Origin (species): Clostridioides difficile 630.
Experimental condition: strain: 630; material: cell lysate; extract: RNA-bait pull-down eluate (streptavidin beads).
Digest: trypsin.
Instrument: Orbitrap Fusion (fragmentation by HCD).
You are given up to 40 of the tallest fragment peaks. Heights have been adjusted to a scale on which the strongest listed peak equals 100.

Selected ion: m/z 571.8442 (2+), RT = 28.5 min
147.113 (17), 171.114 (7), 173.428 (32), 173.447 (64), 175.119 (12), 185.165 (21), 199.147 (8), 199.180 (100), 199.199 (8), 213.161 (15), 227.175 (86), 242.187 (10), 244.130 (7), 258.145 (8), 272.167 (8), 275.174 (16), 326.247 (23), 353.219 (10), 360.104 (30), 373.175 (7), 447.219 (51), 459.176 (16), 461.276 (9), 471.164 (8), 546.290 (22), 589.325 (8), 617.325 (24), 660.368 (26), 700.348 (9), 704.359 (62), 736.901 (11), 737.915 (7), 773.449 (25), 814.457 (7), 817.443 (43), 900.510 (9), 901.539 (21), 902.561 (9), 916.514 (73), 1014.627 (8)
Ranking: {"IIVLSAVGQDK": 0.99}
Modifications: none; Elemental formula: C51H91N13O16; Calculated mass: 1141.6707 Da; Bonds covered: 7 of 10; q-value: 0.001; Residues whose order the peaks leave open: G8-D10
Fragment matches:
- 199.180: a2
- 227.175: b2
- 916.514: y9
- 704.359: y7
- 447.219: y4
- 817.443: y8
- 617.325: y6
- 326.247: b3
- 546.290: y5
- 185.165: int. IV-CO
- 147.113: y1
- 213.161: int. IV
- 258.145: int. SAV
- 171.114: int. AV
- 373.175: y3-NH3
- 244.130: y2-H2O